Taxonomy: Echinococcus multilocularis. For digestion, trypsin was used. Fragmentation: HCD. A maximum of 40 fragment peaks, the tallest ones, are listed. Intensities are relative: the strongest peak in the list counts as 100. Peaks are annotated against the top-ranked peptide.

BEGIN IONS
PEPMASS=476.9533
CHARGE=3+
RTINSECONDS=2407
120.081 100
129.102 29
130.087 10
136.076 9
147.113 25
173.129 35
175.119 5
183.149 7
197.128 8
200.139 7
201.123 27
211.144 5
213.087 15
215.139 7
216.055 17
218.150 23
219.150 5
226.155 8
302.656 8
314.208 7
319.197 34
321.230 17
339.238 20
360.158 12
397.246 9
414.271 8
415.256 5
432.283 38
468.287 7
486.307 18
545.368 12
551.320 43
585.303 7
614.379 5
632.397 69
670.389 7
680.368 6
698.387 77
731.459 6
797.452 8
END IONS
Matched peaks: y1 at 147.113, y2 at 218.150, y3 at 319.197, y4 at 432.283, y5 at 545.368, y6 at 632.397, y7 at 731.459, b2 at 226.155, b3 at 339.238, b5 at 551.320, b6 at 698.387, b7 at 797.452, y1-H2O at 129.102, y1-NH3 at 130.087, y2-H2O at 200.139, y2-NH3 at 201.123, y4-H2O at 414.271, y4-NH3 at 415.256, b3-H2O at 321.230, b6-H2O at 680.368, a6 at 670.389, int(PL-CO) at 183.149, int(LT-H2O) at 197.128, int(PL) at 211.144, int(PD) at 213.087, int(LT) at 215.139, int(SIL) at 314.208, int(PDF) at 360.158, Imm-F at 120.081
ID: KPLPDFVSILTAK [99%]
Modifications: none
Formula: C68H113N15O18
Explained intensity: 84%
From protein: 40S ribosomal protein S3 (EmuJ_001167300, A0A068XTZ1)
Protein positions: 203-215
Organism: Echinococcus multilocularis
Stretches of unproven order: K1-P2, P4-D5